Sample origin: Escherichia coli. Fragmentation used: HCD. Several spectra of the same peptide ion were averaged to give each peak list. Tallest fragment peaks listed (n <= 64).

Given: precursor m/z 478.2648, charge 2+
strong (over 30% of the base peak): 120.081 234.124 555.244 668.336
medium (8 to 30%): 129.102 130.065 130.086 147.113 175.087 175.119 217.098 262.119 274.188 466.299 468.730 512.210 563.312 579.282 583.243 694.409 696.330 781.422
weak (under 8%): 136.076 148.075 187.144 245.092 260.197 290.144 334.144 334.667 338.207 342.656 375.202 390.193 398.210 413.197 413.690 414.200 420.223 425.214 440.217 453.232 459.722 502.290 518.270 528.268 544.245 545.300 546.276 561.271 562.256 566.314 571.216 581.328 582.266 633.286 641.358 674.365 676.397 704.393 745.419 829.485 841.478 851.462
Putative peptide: NFIDAIIK with a sodium ion in place of a proton (+21.982 Da); the site is not settled (0.99)
Protein's organism: Escherichia coli
Peak identities: y_1 +K at 147.11, y_2 +I at 260.20, y_5 +D[Cation:Na]AI at 581.33, y_6 +I at 694.41, y_7 +F at 841.48, b_2 +NF at 262.12, b_3 +I at 375.20, b_4 +D[Cation:Na] at 512.21, b_5 +A at 583.24, b_6 +I at 696.33, y_1-H2O at 129.10, y_1-NH3 at 130.09, y_5-H2O at 563.31, y_6-H2O at 676.40, b_2-NH3 at 245.09, a_2 at 234.12, a_6 at 668.34, immonium F at 120.08